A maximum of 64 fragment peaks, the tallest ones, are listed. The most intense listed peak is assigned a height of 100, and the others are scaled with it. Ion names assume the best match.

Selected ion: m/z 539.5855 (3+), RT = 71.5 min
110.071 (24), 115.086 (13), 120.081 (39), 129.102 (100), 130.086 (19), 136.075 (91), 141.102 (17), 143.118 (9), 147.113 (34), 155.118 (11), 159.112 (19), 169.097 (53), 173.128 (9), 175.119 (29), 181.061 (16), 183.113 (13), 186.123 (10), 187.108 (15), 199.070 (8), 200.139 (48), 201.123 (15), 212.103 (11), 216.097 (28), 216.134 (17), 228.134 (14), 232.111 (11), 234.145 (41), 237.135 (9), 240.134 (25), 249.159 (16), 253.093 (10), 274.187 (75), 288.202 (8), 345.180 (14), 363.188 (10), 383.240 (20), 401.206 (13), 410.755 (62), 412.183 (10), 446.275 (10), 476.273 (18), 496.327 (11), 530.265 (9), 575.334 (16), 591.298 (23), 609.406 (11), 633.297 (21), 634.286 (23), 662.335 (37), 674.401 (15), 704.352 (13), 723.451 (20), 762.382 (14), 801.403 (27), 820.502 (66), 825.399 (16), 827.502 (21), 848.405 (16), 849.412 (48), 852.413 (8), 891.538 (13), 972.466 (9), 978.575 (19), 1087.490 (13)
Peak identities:
* 120.081 = imm(F)
* 129.102 = y1-H2O
* 130.086 = y1-NH3
* 136.075 = imm(Y)
* 147.113 = y1
* 199.070 = b2-NH3
* 216.097 = b2
* 216.134 = y2-H2O
* 234.145 = y2
* 345.180 = y3-H2O
* 363.188 = y3
* 476.273 = y4
* 591.298 = y5
* 662.335 = y6
* 825.399 = y7
* 972.466 = y8
* 1087.490 = y9
Best hit: SQEGKDFYADLESK [99%]
Modifications: none
Monoisotopic mass: 1615.7366 Da
Mass error: -1.2 ppm
Share of listed intensity explained: 35%
Bond coverage: 10 of 13
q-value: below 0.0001
Species: Mus musculus
Likely interfering peptide: VSAPNLLHVK [z=2] - b2 187.108, y3 383.240, y4 496.327, y5 609.406, y6 723.451, y7 820.502, y8 891.538, y9 978.575

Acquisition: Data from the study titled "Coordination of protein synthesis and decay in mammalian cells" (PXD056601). Sample source (organism): Mus musculus. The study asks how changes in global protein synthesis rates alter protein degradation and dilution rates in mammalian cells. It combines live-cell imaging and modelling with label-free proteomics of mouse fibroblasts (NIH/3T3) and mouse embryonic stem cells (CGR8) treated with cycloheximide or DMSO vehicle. Protease: trypsin. Instrument: Orbitrap Exploris 480 (fragmentation by HCD).